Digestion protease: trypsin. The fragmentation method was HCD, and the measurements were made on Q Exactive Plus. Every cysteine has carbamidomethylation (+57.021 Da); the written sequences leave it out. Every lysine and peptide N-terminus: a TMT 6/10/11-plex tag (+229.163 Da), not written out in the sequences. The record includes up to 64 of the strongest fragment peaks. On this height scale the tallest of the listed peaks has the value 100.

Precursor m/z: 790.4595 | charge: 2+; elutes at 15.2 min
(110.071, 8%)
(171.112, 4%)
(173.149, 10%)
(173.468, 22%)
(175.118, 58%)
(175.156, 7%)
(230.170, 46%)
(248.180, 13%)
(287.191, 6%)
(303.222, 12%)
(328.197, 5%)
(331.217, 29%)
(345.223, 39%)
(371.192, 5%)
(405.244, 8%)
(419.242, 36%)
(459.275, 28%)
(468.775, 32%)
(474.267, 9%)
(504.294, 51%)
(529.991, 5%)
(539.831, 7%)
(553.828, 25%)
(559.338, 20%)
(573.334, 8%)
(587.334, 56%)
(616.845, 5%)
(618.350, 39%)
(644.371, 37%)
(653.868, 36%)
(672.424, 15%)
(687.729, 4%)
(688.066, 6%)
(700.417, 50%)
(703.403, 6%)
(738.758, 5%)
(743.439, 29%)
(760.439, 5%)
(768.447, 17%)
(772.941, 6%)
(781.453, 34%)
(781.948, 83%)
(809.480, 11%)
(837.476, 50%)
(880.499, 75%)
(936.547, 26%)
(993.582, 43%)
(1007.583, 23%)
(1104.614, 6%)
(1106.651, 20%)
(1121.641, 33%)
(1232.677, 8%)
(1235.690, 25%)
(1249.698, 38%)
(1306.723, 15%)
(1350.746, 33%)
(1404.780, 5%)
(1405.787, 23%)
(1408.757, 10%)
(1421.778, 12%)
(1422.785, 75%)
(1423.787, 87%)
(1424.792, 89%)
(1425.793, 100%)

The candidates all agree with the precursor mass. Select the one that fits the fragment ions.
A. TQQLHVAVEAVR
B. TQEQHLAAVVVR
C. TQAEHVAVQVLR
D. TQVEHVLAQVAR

Candidate A. Count the b and y ions that match: 27 for A, 9 for B, 7 for C and 10 for D.

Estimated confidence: 99%
Identified fragments:
110.071 → imm. H
171.112 → int VA
175.118 → y1
230.170 → intact tag
303.222 → a1
328.197 → y3-NH3
331.217 → b1
345.223 → y3
371.192 → int AVEA
459.275 → b2
468.775 → b6^2+
474.267 → y4
504.294 → b7^2+
553.828 → b8^2+
559.338 → a3
573.334 → y5
587.334 → b3
616.845 → y11-NH3^2+
618.350 → b9^2+
644.371 → y6
653.868 → b10^2+
672.424 → a4
700.417 → b4
703.403 → b11^2+
743.439 → y7
781.453 → parent-H2O^2+
781.948 → parent-NH3^2+
809.480 → a5
837.476 → b5
880.499 → y8
936.547 → b6
993.582 → y9
1007.583 → b7
1104.614 → y10-NH3
1106.651 → b8
1121.641 → y10
1232.677 → y11-NH3
1235.690 → b9
1249.698 → y11
1306.723 → b10
1405.787 → b11